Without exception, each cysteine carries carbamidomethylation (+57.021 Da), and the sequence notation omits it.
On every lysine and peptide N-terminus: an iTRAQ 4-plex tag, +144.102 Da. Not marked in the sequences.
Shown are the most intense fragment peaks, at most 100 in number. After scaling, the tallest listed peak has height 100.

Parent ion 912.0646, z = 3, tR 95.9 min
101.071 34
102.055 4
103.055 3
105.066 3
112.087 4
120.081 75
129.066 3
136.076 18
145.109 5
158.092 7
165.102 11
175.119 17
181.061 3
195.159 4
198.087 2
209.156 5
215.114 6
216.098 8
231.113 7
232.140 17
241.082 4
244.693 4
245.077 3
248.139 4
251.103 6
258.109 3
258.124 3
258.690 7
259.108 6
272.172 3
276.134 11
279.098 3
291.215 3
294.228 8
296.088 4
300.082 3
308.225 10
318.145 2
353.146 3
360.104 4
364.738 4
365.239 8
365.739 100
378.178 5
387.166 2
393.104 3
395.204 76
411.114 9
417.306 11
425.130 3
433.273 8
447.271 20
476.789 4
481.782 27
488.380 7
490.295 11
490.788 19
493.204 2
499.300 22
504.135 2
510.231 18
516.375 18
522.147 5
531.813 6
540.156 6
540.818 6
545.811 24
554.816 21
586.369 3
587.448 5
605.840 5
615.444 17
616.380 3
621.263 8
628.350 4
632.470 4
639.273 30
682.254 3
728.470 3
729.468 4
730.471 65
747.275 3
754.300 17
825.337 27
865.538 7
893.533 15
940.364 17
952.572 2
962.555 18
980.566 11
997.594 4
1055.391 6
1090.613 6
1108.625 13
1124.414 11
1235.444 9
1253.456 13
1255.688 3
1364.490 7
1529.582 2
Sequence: KVVDYSQFQES(ph)DDADEDYGR
Assignment confidence: confident, 99%
PTMs: phosphorylation on S11
Elemental formula: C108[13C]6H169N28[15N]2O46P
Calculated monoisotopic mass: 2733.1687 Da
Precursor mass error: +1.2 ppm
Bonds covered: 17 of 19
Peaks accounted for: b4^2 (365.739), y3 (395.204), Imm-F (120.081), b4 (730.471), Imm-Q (101.071), y5 (639.273), b6-H2O^2 (481.782), y7 (825.337), b7-H2O^2 (545.811), b7^2 (554.816), b5^2 (447.271), b6^2 (490.788), b6-H2O (962.555), b2 (516.375), Imm-Y (136.076), y4 (510.231), y6 (754.300), b3 (615.444), y1 (175.119), y8 (940.364), y2 (232.140), b5 (893.533), b7 (1108.625), y11-H3PO4 (1253.456), b1 (417.306), y10-H3PO4 (1124.414), QF internal (276.134), b6 (980.566), b3^2 (308.225), SQ internal (216.098), y5-H2O (621.263), y1-NH3 (158.092), a2 (488.380), a5 (865.538), b2^2 (258.690), YS internal (251.103), b7-H2O (1090.613), y2-NH3 (215.114), y9 (1055.391), y3-NH3 (378.178), whole tag (145.109), a3 (587.448), b1^2 (209.156), Imm-E (102.055), Imm-R-NH3 (112.087), b8^2 (628.350), QF-CO internal (248.139), DED internal (360.104), DY internal (279.098), QE internal (258.109), DE internal (245.077), b8 (1255.688), y4-NH3 (493.204), SQ-H2O internal (198.087), a6 (952.572)

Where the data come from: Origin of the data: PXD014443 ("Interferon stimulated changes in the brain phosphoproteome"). Taxon: Mus musculus. Recorded for this sample: material: primary astrocytes; extract: singly phosphorylated peptides; fraction: 2. Peptides were generated by digestion with trypsin. The experiment used Q Exactive as its mass spectrometer.